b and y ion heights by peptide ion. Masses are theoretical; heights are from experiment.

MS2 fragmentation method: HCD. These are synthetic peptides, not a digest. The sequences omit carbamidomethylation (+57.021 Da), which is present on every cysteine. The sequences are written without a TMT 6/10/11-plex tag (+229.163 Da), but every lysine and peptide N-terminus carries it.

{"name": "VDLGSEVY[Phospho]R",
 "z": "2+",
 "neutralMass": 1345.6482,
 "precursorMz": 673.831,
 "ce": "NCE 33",
 "peakList": [[175.119, 56, "y1"], [329.239, 36, "b1"], [418.149, 7, "y2"], [444.266, 100, "b2"], [517.217, 24, "y3"], [557.350, 18, "b3"], [614.371, 15, "b4"], [701.403, 11, "b5"], [733.292, 8, "y5"], [790.313, 23, "y6"], [830.446, 44, "b6"], [903.397, 63, "y7"], [929.514, 27, "b7"], [1018.424, 31, "y8"], [1172.544, 17, "b8"]]}

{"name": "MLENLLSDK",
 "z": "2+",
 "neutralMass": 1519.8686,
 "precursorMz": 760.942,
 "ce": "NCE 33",
 "peakList": [[361.211, 44, "b1"], [376.276, 100, "y1"], [474.295, 24, "b2"], [491.303, 12, "y2"], [578.335, 35, "y3"], [603.337, 30, "b3"], [691.419, 28, "y4"], [717.380, 25, "b4"], [804.503, 11, "y5"], [830.464, 27, "b5"], [918.546, 18, "y6"], [943.548, 20, "b6"], [1030.580, 7, "b7"], [1047.588, 13, "y7"], [1145.607, 29, "b8"], [1160.672, 15, "y8"]]}

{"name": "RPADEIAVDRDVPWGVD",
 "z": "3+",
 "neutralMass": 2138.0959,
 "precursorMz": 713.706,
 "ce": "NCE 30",
 "peakList": [[134.045, 7, "y1"], [233.113, 15, "y2"], [335.198, 70, "b4++"], [399.719, 28, "b5++"], [456.261, 10, "b6++"], [491.780, 14, "b7++"], [541.314, 6, "b8++"], [573.267, 28, "y5"], [598.827, 11, "b9++"], [672.335, 8, "y6"], [734.391, 65, "b11++"], [783.925, 61, "b12++"], [832.452, 7, "b13++"], [925.492, 33, "b14++"], [943.463, 5, "y8"], [954.002, 100, "b15++"], [1003.536, 6, "b16++"], [1157.559, 5, "y10"], [1228.596, 7, "y11"], [1341.680, 5, "y12"]]}

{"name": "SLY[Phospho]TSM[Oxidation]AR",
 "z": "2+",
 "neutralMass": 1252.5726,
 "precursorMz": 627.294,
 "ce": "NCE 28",
 "peakList": [[175.119, 100, "y1"], [246.156, 50, "y2"], [317.202, 62, "b1"], [393.191, 22, "y3"], [430.286, 23, "b2"], [581.271, 23, "y5"], [673.316, 19, "b3"], [774.364, 33, "b4"], [824.301, 25, "y6"], [861.396, 29, "b5"], [937.385, 31, "y7"], [1008.431, 34, "b6"], [1079.468, 35, "b7"]]}

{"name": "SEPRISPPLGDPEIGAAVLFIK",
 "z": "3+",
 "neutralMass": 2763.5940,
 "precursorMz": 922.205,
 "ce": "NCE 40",
 "peakList": [[317.202, 4, "b1"], [350.203, 5, "b4++"], [376.276, 35, "y1"], [446.245, 17, "b2"], [450.261, 3, "b6++"], [489.360, 22, "y2"], [498.787, 1, "b7++"], [547.314, 5, "b8++"], [603.856, 4, "b9++"], [632.367, 5, "b10++"], [636.428, 29, "y3"], [689.880, 100, "b11++"], [699.399, 2, "b4"], [738.406, 5, "b12++"], [749.512, 24, "y4"], [802.928, 28, "b13++"], [848.581, 9, "y5"], [859.470, 5, "b14++"], [887.980, 16, "b15++"], [899.515, 5, "b6"], [919.618, 7, "y6"], [923.499, 10, "b16++"], [959.018, 9, "b17++"], [990.655, 3, "y7"], [1008.552, 3, "b18++"], [1047.676, 10, "y8"], [1160.186, 1, "y20++"], [1160.760, 3, "y9"], [1206.704, 2, "b9"], [1263.726, 3, "b10"], [1378.753, 22, "b11"], [1386.856, 4, "y11"], [1604.848, 2, "b13"]]}